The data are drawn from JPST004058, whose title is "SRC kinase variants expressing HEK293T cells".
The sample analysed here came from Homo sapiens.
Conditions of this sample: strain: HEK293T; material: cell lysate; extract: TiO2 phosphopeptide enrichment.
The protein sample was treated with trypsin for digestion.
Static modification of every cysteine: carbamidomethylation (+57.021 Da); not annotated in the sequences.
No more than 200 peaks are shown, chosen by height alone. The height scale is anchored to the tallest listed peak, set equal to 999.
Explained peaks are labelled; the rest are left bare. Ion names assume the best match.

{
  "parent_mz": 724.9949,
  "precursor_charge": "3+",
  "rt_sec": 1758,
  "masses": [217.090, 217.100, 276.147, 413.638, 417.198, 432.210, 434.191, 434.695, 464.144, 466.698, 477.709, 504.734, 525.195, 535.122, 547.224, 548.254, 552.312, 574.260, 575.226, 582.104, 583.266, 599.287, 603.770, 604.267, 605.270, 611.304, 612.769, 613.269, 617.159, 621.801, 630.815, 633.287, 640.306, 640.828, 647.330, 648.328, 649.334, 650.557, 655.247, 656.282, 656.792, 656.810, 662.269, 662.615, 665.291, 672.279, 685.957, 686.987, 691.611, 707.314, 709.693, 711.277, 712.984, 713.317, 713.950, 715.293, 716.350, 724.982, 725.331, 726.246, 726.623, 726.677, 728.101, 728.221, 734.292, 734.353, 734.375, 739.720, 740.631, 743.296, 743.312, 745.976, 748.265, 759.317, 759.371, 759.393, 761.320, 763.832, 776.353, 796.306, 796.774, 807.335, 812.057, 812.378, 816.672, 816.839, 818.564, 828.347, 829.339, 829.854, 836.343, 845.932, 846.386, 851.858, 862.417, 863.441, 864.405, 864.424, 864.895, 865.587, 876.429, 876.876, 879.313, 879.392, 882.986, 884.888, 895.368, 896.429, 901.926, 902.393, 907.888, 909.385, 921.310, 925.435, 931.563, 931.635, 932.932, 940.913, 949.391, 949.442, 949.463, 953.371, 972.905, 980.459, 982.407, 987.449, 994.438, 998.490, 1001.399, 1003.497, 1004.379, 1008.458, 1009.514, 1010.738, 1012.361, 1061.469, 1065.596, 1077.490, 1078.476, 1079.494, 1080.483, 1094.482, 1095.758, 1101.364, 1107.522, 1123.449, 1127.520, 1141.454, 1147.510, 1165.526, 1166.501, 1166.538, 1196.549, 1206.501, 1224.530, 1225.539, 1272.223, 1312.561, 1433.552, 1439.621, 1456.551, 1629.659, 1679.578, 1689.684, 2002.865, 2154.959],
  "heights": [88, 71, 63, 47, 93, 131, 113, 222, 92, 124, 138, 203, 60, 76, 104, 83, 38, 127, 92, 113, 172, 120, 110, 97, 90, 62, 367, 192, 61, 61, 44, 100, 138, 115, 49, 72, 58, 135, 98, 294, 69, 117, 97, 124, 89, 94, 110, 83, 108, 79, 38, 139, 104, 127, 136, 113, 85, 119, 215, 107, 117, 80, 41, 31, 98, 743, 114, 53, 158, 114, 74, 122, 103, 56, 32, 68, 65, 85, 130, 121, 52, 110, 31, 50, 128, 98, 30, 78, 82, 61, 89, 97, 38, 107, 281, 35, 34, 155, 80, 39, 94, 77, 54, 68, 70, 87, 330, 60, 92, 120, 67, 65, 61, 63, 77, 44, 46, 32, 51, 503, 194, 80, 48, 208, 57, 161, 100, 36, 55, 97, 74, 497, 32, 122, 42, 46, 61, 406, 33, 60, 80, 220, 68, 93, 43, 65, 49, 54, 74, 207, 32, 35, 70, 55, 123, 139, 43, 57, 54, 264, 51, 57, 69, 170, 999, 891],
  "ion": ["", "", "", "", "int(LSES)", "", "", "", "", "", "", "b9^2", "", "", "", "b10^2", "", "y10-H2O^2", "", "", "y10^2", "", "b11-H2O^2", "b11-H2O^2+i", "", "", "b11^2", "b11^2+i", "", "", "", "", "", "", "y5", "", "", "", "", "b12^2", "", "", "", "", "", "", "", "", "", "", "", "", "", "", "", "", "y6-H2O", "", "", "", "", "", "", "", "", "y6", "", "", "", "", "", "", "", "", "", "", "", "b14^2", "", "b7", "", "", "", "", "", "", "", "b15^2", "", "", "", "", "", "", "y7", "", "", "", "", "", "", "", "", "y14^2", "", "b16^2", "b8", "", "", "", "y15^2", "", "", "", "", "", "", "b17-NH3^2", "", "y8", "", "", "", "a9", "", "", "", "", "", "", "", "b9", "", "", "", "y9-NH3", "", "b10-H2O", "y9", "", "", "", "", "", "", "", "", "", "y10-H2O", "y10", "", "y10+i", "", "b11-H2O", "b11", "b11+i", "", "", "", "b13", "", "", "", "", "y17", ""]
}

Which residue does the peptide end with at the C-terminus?
Lysine (K)

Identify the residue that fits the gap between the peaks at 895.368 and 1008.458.
The spacing of 113.090 matches leucine or isoleucine (L/I), whose residue mass is 113.084.

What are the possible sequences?
- AVTSGHY[+79.9663]VLSESQSELEEK (99%)

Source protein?
PR domain zinc finger protein 10 (PRDM10, Q9NQV6), residues 1077 to 1095.

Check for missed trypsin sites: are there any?
None.

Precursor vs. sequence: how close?
Theory gives m/z 724.9947; the error is then +0.2 ppm.

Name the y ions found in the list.
y5, y6, y7, y8, y9, y10, y14, y15 and y17.